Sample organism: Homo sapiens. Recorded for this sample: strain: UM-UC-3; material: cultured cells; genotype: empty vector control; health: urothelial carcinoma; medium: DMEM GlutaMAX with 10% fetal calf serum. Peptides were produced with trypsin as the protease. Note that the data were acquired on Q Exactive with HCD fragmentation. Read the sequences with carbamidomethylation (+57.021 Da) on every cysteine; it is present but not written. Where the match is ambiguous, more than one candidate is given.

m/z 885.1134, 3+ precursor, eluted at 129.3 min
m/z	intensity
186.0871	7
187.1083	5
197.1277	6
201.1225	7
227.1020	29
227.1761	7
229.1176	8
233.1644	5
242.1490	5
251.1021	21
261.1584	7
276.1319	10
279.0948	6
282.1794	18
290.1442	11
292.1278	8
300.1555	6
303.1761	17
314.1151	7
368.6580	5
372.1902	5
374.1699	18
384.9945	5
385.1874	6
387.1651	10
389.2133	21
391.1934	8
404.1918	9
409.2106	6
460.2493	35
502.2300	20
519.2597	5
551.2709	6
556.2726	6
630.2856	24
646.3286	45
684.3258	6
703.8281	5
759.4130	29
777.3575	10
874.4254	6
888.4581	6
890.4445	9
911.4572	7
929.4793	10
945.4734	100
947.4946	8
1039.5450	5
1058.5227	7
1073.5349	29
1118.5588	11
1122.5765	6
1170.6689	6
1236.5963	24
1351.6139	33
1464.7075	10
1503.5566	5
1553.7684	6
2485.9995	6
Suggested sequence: VSLPEFQQFLLDYQGELWAVDR
Est. probability: 99%
Modified residues: none | Formula: C124H181N29O36 | Mass error: -1.5 ppm | Matched intensity: 78% | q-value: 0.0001 | Protein's organism: Homo sapiens | Residues whose order the peaks leave open: V1-S2, L3-Q8, F9-L10, D21-R22
Interpreted peaks: int. QG 186.0871, b2 187.1083, int. SL 201.1225, int. PE 227.1020, int. LL 227.1761, int. LD 229.1176, int. FL-CO 233.1644, int. DY-CO 251.1021, int. FL 261.1584, int. FQ 276.1319, int. DY 279.0948, b3-H2O 282.1794, y2 290.1442, int. YQ 292.1278, int. GEL 300.1555, y3-NH3 372.1902, int. PEF 374.1699, y3 389.2133, int. FQQ 404.1918, y4 460.2493, int. PEFQ 502.2300, int. PEFQQ 630.2856, y5 646.3286, y6 759.4130, int. PEFQQF 777.3575, y7 888.4581, b8-H2O 911.4572, b8 929.4793, y8 945.4734, b9-H2O 1058.5227, y9 1073.5349, y10 1236.5963, y11 1351.6139, y12 1464.7075